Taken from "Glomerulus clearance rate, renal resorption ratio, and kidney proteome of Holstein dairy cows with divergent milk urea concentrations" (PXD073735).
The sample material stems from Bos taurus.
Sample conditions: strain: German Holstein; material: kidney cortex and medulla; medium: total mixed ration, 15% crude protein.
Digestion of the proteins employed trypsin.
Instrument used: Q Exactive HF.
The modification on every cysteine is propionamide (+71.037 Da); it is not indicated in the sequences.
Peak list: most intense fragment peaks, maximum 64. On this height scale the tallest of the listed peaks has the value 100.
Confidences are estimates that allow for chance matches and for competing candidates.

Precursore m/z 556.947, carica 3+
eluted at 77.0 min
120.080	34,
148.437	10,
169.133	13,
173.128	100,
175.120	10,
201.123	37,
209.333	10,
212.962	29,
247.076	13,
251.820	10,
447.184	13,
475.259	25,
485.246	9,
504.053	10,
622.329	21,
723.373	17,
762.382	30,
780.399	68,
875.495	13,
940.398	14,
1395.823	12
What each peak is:
- 173.128: a2
- 780.399: y7
- 201.123: b2
- 120.080: imm F
- 762.382: y7-H2O
- 475.259: y4
- 622.329: y5
- 723.373: y6
- 447.184: b4
- 175.120: y1
Match: TVMDIDTLGTFNVSR
Confidence: 99%
Modified residues: none; Matched intensity: 71%; Cleavages seen: 7 of 14; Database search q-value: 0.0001; Precursor neutral mass: 1667.819 Da; Residues whose order the peaks leave open: T1-V2, M3-D4, I5-L8, N12-S14